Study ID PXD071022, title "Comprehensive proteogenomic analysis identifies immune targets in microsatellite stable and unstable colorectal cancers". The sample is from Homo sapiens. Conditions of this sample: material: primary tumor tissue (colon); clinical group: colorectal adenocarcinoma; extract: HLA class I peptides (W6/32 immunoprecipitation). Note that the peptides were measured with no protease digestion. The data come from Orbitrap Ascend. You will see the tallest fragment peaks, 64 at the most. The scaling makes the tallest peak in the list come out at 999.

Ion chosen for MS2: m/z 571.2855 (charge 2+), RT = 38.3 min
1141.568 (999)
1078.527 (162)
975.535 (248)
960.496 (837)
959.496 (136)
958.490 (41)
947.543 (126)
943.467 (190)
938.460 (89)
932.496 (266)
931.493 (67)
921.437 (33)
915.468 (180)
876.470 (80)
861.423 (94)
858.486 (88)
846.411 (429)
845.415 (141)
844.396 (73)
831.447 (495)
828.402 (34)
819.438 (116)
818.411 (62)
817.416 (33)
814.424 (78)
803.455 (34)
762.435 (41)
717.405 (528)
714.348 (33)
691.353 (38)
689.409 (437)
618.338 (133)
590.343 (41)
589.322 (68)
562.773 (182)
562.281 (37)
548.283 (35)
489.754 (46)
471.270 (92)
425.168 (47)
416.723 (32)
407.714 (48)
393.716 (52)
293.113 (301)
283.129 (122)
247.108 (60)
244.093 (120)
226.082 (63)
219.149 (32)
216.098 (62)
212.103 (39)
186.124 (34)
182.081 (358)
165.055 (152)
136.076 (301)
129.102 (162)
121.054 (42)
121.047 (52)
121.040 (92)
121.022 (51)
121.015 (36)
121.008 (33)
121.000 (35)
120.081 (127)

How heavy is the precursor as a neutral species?
1140.556 Da, found by subtracting 1.00728 from the m/z and multiplying the difference by 2.

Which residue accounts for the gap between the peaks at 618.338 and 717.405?
With a residue mass of 99.068, valine (V) matches the gap of 99.067.

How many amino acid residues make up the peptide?
9 residues in total.

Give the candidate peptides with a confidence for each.
RKGEFVNEY
ID confidence: firm, 99%
Other contenders: none in contention

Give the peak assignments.
120.081 [immonium F] | 136.076 [immonium Y] | 182.081 [y1+] | 186.124 [KG internal] | 216.098 [NE-CO internal] | 226.082 [NE-H2O internal] | 244.093 [NE internal] | 293.113 [y2-H2O+] | 407.714 [b7-NH3++] | 425.168 [y3+] | 471.270 [b4+] | 562.281 [prec-H2O++] | 562.773 [prec-NH3++] | 590.343 [a5+] | 618.338 [b5+] | 689.409 [a6+] | 717.405 [b6+] | 803.455 [a7+] | 814.424 [b7-NH3+] | 831.447 [b7+] | 932.496 [a8+] | 943.467 [b8-NH3+] | 960.496 [b8+] | 1141.568 [prec+]